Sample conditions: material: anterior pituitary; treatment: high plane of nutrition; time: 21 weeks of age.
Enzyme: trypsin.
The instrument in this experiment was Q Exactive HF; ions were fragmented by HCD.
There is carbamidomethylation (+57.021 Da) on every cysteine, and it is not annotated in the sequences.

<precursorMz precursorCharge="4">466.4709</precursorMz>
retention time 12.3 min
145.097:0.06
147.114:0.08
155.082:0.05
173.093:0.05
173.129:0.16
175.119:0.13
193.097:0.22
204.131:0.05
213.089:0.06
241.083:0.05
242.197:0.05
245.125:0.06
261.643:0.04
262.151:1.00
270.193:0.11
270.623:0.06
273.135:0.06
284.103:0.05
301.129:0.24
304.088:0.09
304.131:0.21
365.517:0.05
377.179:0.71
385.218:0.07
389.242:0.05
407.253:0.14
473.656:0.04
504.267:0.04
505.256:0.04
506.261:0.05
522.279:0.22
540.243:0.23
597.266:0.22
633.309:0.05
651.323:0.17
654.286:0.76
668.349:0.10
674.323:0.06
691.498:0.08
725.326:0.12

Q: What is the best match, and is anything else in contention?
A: RLHDEKEETAGGYDSR
Probability: 99%

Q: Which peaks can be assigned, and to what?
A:
175.119 → y1
262.151 → y2
377.179 → y3
540.243 → y4
270.623 → y4²⁺
597.266 → y5
654.286 → y6
725.326 → y7
270.193 → b2
407.253 → b3
204.131 → b3²⁺
522.279 → b4
261.643 → b4²⁺
651.323 → b5
245.125 → y2-NH3
389.242 → b3-H2O
504.267 → b4-H2O
505.256 → b4-NH3
633.309 → b5-H2O
242.197 → a2
145.097 → int TA-CO
155.082 → int TA-H2O
173.093 → int TA

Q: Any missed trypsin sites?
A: 2 altogether: after R1 and K6.

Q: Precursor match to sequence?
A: Computed m/z 466.4711, giving -0.5 ppm error.